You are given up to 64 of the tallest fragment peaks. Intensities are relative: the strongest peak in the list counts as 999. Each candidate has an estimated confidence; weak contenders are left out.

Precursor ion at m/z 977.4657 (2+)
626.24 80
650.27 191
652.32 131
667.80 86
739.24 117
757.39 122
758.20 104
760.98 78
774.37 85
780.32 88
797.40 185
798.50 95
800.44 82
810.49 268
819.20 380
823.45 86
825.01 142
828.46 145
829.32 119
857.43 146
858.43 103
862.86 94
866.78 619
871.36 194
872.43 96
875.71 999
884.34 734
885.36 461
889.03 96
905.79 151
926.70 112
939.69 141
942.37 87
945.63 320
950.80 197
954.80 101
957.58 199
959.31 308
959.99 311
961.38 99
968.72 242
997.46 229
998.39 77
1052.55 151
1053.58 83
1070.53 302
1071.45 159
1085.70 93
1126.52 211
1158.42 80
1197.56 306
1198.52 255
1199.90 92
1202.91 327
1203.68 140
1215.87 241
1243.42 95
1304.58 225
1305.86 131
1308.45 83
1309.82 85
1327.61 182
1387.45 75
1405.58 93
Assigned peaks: b17++ (875.71), y7+ (884.34), y7+ iso1 (885.36), y10+ (1197.56), b11+ (1070.53), b9-H2O+ (810.49), y10+ iso1 (1198.52), parent-H2O++ (968.72), y8+ (997.46), b13+ (1304.58), y9+ (1126.52), b10+ (957.58), y16++ (871.36), y5+ (650.27), y6+ (797.40), b11+ iso1 (1071.45), b11-H2O+ (1052.55), b9+ (828.46), b8+ (757.39), y6+ iso1 (798.50), b14+ (1405.58), y6-NH3+ (780.32), b11-H2O+ iso1 (1053.58), a9+ (800.44), y8+ iso1 (998.39), b14-H2O+ (1387.45)
Likeliest peptide: VLGEGATEAEISM(+15.99)TSTRW
Match confidence: 99%
Monoisotopic mass: 1952.9150 Da
Precursor mass error: +1.0 ppm
Matched intensity: 51%
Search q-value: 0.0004
Source protein: Protein AMBP (AMBP, P02760)
Protein positions: 69-86
Order not shown by the fragments: V1-L2, G3-E8, S15-R17

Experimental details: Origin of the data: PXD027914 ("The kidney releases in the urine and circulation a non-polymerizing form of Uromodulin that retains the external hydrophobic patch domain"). Origin (species): Homo sapiens. Sample details: method: Orbitrap Fusion Lumos, chymotrypsin digest, CID. Proteolysis was carried out with chymotrypsin. The fragments were produced by CID. Fragments were measured at unit resolution, so match them within 0.5 m/z.